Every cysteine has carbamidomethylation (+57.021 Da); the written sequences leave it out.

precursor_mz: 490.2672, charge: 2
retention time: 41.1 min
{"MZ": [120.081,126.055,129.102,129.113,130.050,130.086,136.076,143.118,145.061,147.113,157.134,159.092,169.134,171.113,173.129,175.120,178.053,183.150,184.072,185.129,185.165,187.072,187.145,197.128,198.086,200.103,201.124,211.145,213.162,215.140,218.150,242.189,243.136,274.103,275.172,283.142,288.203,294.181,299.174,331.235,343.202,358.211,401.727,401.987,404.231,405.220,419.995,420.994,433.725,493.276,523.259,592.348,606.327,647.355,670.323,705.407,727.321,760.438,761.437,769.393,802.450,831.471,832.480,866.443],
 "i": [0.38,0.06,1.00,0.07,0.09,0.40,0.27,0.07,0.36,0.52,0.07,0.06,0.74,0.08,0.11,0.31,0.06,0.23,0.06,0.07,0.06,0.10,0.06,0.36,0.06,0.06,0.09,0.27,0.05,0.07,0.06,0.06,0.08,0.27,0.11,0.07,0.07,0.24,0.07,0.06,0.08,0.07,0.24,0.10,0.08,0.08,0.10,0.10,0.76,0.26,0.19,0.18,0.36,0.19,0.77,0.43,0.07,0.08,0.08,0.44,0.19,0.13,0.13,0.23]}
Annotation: 147.113 y1; 218.150 y2; 275.172 y3; 523.259 y5; 670.323 y6; 769.393 y7; 866.443 y8; 433.725 y8++; 211.145 b2; 129.102 y1-H2O; 130.086 y1-NH3; 201.124 y2-NH3; 358.211 y4-CH4SO; 606.327 y6-CH4SO; 802.450 y8-CH4SO; 401.727 y8-CH4SO++; 183.150 a2; 120.081 imm. F
Potential peptides:
* LPVFTM[Oxidation]GAK (99%)
Formula: C45H74N10O12S | Theoretical neutral mass: 978.5208 Da | Matched intensity: 50% | Backbone bonds with an ion: 7 of 8

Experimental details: Digestion: trypsin. Instrument of acquisition: Q Exactive HF.